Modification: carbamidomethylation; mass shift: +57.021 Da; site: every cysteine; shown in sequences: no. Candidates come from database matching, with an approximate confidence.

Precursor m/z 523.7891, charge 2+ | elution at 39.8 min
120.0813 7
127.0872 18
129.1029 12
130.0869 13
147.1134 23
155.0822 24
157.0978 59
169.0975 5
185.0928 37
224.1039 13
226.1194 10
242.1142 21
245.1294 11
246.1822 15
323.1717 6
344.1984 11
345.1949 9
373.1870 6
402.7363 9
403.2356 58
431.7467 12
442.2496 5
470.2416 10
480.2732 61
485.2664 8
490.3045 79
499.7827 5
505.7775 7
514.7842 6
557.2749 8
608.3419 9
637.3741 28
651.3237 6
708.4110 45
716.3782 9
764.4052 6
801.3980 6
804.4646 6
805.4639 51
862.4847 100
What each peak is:
m/z 147.1134: y1
m/z 246.1822: y2
m/z 490.3045: y4
m/z 637.3741: y5
m/z 708.4110: y6
m/z 805.4639: y7
m/z 403.2356: y7^2
m/z 862.4847: y8
m/z 431.7467: y8^2
m/z 480.2732: y9^2
m/z 185.0928: b2
m/z 242.1142: b3
m/z 557.2749: b6
m/z 801.3980: b8
m/z 129.1029: y1-H2O
m/z 130.0869: y1-NH3
m/z 224.1039: b3-H2O
m/z 157.0978: a2
m/z 514.7842: prec-H2O^2
m/z 127.0872: int. PG-CO
m/z 155.0822: int. PG
m/z 169.0975: int. PA
m/z 226.1194: int. GPA
m/z 245.1294: int. FP
m/z 323.1717: int. PGPA
m/z 344.1984: int. PFV
m/z 373.1870: int. GPAF
m/z 470.2416: int. PGPAF
m/z 120.0813: imm(F)
Possible peptides:
* SPGPAFPFVK (confidence 99%)
Elemental formula: C52H75N11O12
Monoisotopic mass: 1045.5597 Da
Mass error: +3.8 ppm
Share of listed intensity explained: 90%
Backbone bonds with an ion: 8 of 9
Organism: Homo sapiens
Observed mass: 1045.564 Da
Order taken from the database: P7-F8

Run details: Origin (species): Homo sapiens. The spectra were recorded with HCD fragmentation.